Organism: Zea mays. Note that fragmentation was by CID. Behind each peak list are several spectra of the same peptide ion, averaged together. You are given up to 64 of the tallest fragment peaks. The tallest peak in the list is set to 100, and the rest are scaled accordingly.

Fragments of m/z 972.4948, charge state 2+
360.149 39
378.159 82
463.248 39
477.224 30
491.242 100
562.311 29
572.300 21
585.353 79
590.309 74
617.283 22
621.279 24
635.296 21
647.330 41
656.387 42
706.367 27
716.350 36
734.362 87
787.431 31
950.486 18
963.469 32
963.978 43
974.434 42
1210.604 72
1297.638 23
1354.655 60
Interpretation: FTEIVGSPYYMAPEVLK
Chance of being right: 99%
Modifications: none; Cleavages seen: 9 of 16
What each peak is:
ion	m/z
b3-H2O	360.149
b3	378.159
a4	463.248
b4	491.242
a5	562.311
b5-H2O	572.300
y5	585.353
b5	590.309
b6	647.330
y6	656.387
a7	706.367
b7-H2O	716.350
b7	734.362
y7	787.431
y8	950.486
prec-H2O++	963.469
prec-NH3++	963.978
y10	1210.604
y11	1297.638
y12	1354.655